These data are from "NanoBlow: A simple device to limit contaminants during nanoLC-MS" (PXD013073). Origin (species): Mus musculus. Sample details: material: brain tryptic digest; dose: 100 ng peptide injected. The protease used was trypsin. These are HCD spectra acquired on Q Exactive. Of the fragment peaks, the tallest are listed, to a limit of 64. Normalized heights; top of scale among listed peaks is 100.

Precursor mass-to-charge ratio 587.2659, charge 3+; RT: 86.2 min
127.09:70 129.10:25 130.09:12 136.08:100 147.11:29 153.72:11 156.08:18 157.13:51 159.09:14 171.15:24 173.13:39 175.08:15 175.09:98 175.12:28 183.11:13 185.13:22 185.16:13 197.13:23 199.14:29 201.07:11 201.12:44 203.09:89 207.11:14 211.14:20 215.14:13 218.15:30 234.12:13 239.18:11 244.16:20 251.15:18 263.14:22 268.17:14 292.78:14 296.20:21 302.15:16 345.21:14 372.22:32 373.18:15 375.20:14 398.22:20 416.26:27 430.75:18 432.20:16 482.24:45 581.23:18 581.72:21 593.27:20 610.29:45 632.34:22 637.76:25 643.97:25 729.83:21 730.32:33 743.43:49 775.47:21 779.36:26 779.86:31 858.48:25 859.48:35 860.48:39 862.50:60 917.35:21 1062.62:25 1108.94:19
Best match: AMVALIDVFHQYSGR, carrying an iron(III) ion in place of three protons (+52.911 Da) at an undetermined site
Match probability: 90%
Protein match: Protein S100-B (S100b, P50114)
Location: 7-21
Organism: Mus musculus
Measured neutral mass: 1758.776 Da
Identified fragments: 175.12 = y(1); 482.24 = y(4); 610.29 = y(5); 581.23 = y(9)(2+); 637.76 = y(10)(2+); 729.83 = y(12)(2+); 779.36 = y(13)(2+); 203.09 = b(2); 302.15 = b(3); 373.18 = b(4); 593.27 = y(5)-NH3; 730.32 = y(6)-NH3; 175.09 = a(2); 136.08 = immonium Y; 779.86 = y(13)(2+) M+1